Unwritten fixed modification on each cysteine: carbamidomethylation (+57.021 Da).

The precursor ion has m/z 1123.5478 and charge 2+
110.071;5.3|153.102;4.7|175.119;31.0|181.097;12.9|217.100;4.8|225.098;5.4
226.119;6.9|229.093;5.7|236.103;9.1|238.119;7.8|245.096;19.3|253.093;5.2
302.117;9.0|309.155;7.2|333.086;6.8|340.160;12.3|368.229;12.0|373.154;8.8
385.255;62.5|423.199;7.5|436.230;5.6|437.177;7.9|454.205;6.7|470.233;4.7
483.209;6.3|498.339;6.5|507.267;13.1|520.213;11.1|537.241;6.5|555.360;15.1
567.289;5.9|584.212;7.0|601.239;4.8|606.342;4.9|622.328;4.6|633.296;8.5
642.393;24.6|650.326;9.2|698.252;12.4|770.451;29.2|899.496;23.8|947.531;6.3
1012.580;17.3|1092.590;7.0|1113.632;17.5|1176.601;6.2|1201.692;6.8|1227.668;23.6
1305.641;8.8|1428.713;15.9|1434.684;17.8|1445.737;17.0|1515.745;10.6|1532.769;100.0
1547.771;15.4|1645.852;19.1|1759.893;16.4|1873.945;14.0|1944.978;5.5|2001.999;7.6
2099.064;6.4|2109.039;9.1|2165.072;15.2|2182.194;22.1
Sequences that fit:
1. M[Oxidation]PGANNISW[Dioxidation]NTLEQSGLPLR | likely
2. MP[Oxidation]GANNISW[Dioxidation]NTLEQSGLPLR | long shot
Explained peaks (best match):
  175.119 y1
  181.097 b2-CH4SO
  217.100 a2
  226.119 internal PGA
  229.093 internal NN
  238.119 b3-CH4SO
  245.096 b2
  302.117 b3
  309.155 b4-CH4SO
  340.160 internal PGAN
  368.229 y3-NH3
  373.154 b4
  385.255 y3
  423.199 b5-CH4SO
  454.205 internal PGANN
  498.339 y4
  537.241 b6-CH4SO
  555.360 y5
  567.289 internal PGANNI
  584.212 b6-NH3
  601.239 b6
  642.393 y6
  650.326 b7-CH4SO
  770.451 y7
  899.496 y8
  1012.580 y9
  1113.632 y10
  1227.668 y11
  1428.713 y12-NH3
  1445.737 y12
  1515.745 y13-NH3
  1532.769 y13
  1645.852 y14
  1759.893 y15
  1873.945 y16
  1944.978 y17
  2001.999 y18
  2099.064 y19

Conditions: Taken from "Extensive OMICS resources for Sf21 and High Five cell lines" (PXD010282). The study covers Spodoptera frugiperda and Trichoplusia ni. Sample conditions: strain: Sf21; material: cells; extract: tryptic peptides, high pH reversed-phase prefractionated; method: MaxQuant Andromeda peak list, HCD FTMS. Protease used: trypsin. Multiply charged fragments may be listed at their singly charged m/z, since the data were charge-deconvoluted.